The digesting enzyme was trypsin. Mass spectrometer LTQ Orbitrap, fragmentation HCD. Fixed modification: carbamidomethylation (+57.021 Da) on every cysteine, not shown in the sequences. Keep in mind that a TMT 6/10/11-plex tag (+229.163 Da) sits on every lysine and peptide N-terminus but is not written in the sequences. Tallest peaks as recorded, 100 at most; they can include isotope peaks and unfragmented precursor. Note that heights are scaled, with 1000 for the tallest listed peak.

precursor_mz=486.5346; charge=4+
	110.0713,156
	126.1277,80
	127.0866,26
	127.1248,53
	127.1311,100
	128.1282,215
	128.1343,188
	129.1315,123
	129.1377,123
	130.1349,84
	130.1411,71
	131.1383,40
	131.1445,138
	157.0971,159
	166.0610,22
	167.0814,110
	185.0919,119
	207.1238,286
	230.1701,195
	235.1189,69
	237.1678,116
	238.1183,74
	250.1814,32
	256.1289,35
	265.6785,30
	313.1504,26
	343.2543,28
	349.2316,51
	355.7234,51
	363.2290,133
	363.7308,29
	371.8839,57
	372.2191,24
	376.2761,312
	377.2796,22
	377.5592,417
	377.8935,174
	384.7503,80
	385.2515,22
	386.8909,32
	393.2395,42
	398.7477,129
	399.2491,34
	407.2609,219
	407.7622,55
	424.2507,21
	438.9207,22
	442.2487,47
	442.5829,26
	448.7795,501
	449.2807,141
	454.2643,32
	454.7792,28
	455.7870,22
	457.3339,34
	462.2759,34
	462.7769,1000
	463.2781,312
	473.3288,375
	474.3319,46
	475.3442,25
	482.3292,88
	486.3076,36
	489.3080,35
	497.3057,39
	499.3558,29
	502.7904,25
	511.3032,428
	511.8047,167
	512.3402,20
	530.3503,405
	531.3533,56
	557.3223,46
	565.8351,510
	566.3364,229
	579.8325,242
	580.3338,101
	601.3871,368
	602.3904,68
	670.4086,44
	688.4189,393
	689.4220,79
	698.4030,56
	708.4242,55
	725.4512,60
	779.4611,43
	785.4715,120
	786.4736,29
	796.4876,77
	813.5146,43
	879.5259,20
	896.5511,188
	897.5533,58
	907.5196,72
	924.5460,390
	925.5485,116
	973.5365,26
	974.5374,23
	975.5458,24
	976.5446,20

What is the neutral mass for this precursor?
1942.109 Da = 4 × (m/z − 1.00728).

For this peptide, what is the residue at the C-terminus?
Lysine (K).

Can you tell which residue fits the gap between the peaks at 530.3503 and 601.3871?
A difference of 71.0368 is observed; it matches alanine (A), residue mass 71.0371.

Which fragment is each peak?
y1	376.2761
y2	473.3288
y2^2	237.1678
y3	530.3503
y3^2	265.6785
y4	601.3871
y5	688.4189
y6	785.4715
y6^2	393.2395
b1	343.2543
b2	499.3558
b2^2	250.1814
b4	725.4512
b4^2	363.2290
b5	796.4876
b5^2	398.7477
b6	924.5460
b6^2	462.7769
b7^2	511.3032
b8^2	579.8325
b8^3	386.8909
y3-H2O	512.3402
y5-H2O	670.4086
b2-NH3	482.3292
b4-NH3	708.4242
b5-NH3	779.4611
b6-NH3	907.5196
b6-NH3^2	454.2643
b7-NH3^2	502.7904
a6	896.5511
internal PS-CO	157.0971
internal PS-H2O	167.0814
internal PS	185.0919
internal PH-CO	207.1238
internal PH	235.1189
internal PSA-H2O	238.1183
internal PSA	256.1289
internal PSAG	313.1504
Imm-H	110.0713
cleaved tag	230.1701
reporter ion	126.1277
reporter ion	127.1248
reporter ion	127.1311
reporter ion	128.1282
reporter ion	128.1343
reporter ion	129.1315
reporter ion	129.1377
reporter ion	130.1349
reporter ion	130.1411
reporter ion	131.1383
reporter ion	131.1445
b4^2+i	363.7308
y1+i	377.2796
b5^2+i	399.2491
b6^2+i	463.2781
y2+i	474.3319
b7^2+i	511.8047
y3+i	531.3533
b8^2+i	580.3338
y4+i	602.3904
y5+i	689.4220
y6+i	786.4736
a6+i	897.5533
b6+i	925.5485

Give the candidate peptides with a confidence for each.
{"LRPEAQPHPSAGPK": 0.99}

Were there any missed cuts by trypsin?
It has none.

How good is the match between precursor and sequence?
-3.1 ppm, based on a calculated m/z of 486.5361.

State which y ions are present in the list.
y1, y2, y3, y4, y5 and y6.